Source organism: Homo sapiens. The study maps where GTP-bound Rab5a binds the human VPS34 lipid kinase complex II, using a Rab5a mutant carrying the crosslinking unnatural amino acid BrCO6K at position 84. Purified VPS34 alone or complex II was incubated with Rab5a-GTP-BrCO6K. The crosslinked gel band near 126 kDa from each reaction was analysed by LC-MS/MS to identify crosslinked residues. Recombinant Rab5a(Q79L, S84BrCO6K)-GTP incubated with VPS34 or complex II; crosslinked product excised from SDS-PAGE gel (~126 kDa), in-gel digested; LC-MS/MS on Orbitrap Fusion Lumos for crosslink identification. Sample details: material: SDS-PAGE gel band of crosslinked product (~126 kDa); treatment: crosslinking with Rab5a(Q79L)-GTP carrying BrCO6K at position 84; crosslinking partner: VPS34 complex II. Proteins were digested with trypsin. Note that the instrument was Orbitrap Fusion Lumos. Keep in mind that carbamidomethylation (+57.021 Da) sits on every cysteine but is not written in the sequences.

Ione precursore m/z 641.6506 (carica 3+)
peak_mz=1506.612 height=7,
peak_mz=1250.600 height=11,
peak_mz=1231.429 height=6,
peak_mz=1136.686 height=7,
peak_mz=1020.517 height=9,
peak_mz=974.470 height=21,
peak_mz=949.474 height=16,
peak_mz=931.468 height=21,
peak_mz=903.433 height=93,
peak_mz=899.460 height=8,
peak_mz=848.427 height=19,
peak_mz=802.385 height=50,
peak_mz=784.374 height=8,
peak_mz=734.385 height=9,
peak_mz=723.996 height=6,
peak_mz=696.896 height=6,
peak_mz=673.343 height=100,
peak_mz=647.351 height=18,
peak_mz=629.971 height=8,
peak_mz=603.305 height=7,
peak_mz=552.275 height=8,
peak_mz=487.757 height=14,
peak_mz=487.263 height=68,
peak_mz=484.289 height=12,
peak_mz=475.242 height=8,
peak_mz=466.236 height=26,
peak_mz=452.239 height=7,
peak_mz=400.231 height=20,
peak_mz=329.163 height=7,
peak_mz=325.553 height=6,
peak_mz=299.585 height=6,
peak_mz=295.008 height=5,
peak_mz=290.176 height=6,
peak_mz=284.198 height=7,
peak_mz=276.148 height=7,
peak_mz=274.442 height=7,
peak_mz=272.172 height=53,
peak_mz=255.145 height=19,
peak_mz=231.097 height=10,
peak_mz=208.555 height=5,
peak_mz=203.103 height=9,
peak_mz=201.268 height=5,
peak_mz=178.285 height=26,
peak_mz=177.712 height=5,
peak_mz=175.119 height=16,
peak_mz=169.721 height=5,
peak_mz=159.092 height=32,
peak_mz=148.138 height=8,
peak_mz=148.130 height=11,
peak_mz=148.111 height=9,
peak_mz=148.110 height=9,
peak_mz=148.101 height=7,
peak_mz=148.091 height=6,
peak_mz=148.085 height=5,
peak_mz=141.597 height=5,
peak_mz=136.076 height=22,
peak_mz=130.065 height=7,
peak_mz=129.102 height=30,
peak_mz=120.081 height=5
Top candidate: KLNAGYSNTATEWSQPR
Certainty: 99%
Also possible: nothing close
Modified residues: none
Molecular formula: C83H127N25O28
Calculated mass: 1921.9282 Da
Precursor mass error: +0.9 ppm
Share of listed intensity explained: 70%
Backbone bonds with an ion: 12 of 16
Protein: WD repeat and HMG-box DNA-binding protein 1 (WDHD1, O75717)
Location: 840-856
Organism: Homo sapiens
Order not shown by the fragments: K1-G5
Peak annotations: 136.076 = imm(Y), 159.092 = imm(W), 175.119 = y1, 203.103 = int TE-CO, 231.097 = int TE, 255.145 = y2-NH3, 272.172 = y2, 400.231 = y3, 466.236 = b9-H2O++, 475.242 = b9++, 484.289 = b5, 487.263 = y4, 552.275 = b11-H2O++, 647.351 = b6, 673.343 = y5, 734.385 = b7, 802.385 = y6, 848.427 = b8, 903.433 = y7, 931.468 = b9-H2O, 949.474 = b9, 974.470 = y8, 1020.517 = b10, 1250.600 = b12